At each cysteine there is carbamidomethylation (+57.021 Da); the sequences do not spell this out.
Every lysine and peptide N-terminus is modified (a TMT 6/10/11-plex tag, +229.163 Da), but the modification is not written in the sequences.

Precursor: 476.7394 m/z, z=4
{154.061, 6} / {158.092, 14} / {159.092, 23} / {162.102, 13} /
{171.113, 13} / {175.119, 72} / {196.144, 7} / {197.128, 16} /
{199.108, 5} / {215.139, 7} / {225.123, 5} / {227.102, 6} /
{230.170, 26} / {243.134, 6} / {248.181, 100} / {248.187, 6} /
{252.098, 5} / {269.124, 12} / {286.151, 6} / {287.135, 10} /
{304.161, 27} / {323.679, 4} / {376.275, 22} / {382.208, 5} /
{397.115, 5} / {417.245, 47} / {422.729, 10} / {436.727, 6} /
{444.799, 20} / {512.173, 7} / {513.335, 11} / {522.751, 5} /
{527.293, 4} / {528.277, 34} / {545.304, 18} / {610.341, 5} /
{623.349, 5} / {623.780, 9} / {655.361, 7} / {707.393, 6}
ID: PTGSYHGDSDLQLER, firm
Modifications: only the fixed ones
Molecular formula: C78[13C]4H127N22[15N]O29
Precursor error: +0.5 ppm
Share of listed intensity explained: 48%
Bonds covered: 7 of 14
Observed mass: 1902.928 Da
Termini: one end was not made by the enzyme
Order not shown by the fragments: P1-H6, G7-D8, S9-D10
Peak assignments: y1-NH3 (158.092) | y1 (175.119) | LE-CO internal (215.139) | LE-H2O internal (225.123) | tag ion (230.170) | LE internal (243.134) | y2-H2O (286.151) | y2-NH3 (287.135) | y2 (304.161) | y3 (417.245) | b6 2+ (436.727) | b8 2+ (522.751) | y4-H2O (527.293) | y4-NH3 (528.277) | y4 (545.304) | b10 2+ (623.780)

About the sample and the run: The sample is from Mus musculus. Recorded for this sample: run type: fraction series; material: hippocampus; time: 12 months of age; extract: RIPA-insoluble fraction (8 M urea, 2% SDS); tmt mix: wild type and N40K transgenic; fraction: 29. Protease: trypsin. Spectra from Q Exactive HF, fragmentation method HCD.